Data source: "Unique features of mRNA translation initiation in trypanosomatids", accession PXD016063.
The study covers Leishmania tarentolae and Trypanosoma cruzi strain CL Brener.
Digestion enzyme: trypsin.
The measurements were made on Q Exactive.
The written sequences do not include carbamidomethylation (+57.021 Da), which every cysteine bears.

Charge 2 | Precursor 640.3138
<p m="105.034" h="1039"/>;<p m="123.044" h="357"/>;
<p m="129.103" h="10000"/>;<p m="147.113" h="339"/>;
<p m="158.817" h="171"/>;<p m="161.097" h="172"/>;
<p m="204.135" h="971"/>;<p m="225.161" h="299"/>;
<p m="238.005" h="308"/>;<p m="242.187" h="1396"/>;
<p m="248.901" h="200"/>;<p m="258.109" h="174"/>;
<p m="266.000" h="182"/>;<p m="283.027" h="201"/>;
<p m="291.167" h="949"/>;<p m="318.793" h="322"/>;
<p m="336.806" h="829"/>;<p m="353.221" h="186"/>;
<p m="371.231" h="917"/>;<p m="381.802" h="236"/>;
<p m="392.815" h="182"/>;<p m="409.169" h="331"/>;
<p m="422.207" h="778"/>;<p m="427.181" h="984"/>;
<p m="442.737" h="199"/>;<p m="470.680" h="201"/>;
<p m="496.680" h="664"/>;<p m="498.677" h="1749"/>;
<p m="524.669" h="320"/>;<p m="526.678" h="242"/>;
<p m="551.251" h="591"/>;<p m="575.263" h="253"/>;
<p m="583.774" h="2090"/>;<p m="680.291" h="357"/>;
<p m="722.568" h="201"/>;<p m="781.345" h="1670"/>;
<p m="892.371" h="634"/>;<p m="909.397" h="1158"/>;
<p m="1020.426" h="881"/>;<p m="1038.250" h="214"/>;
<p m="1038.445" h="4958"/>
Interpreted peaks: 147.11 (y1) | 204.14 (y2) | 291.17 (y3) | 422.21 (y4) | 551.25 (y5) | 680.29 (y6) | 781.35 (y7) | 909.40 (y8) | 1038.45 (y9) | 583.77 (y10^2) | 242.19 (b2) | 371.23 (b3) | 129.10 (y1-H2O) | 892.37 (y8-NH3) | 1020.43 (y9-H2O) | 575.26 (y10-NH3^2) | 225.16 (b2-NH3) | 353.22 (b3-H2O) | 258.11 (int. EQ)
Rank 1: LKEQTEEMSGK
Reliability: 0.99
PTMs: none | Calculated mass: 1278.6126 Da | Precursor error: +0.4 ppm | Explained intensity: 75% | Cleavages seen: 10 of 10 | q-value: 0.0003 | From protein: ATP-dependent DEAD/H RNA helicase (Tc00.1047053508153.1050, Q4E5Z1) | Protein positions: 1202-1212 | Measured neutral mass: 1278.613 Da